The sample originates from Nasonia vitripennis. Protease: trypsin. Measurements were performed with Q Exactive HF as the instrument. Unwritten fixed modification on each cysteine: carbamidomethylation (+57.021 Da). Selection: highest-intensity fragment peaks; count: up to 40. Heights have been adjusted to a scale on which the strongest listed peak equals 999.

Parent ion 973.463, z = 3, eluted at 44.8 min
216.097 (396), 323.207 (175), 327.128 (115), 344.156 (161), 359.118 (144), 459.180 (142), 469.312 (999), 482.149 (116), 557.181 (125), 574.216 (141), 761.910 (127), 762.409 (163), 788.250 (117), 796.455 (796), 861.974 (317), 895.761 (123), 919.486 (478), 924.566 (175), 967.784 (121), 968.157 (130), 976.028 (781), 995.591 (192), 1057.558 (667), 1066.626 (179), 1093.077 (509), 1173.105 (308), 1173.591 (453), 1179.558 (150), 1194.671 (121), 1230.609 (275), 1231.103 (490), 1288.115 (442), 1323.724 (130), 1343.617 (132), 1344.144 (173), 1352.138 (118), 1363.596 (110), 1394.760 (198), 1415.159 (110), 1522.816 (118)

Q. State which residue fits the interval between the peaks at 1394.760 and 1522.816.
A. The spacing of 128.056 matches glutamine (Q), whose residue mass is 128.059.

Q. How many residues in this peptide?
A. 26 residues.

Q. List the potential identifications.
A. TNQDDCAYLDSLQAEQAAKPTEPPKK (0.99)

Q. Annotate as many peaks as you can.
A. y4 at 469.312, y7 at 796.455, y9 at 995.591, y10 at 1066.626, y11 at 1194.671, y12 at 1323.724, y13 at 1394.760, y14 at 1522.816, y14^2 at 761.910, y16^2 at 861.974, y17^2 at 919.486, y18^2 at 976.028, y19^2 at 1057.558, y20^2 at 1093.077, y21^2 at 1173.105, y22^2 at 1230.609, y23^2 at 1288.115, y24^2 at 1352.138, b2 at 216.097, b3 at 344.156, b4 at 459.180, b5 at 574.216, y24-NH3^2 at 1343.617, b3-NH3 at 327.128, b5-NH3 at 557.181, b7-NH3 at 788.250, parent-NH3^3 at 967.784, internal PPK at 323.207, internal QDD at 359.118, y14^2+i at 762.409, y22^2+i at 1231.103

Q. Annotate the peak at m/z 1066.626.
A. m/z 1066.626 is identified as y10, representing the last 10 residues (AAKPTEPPKK), charge 1+.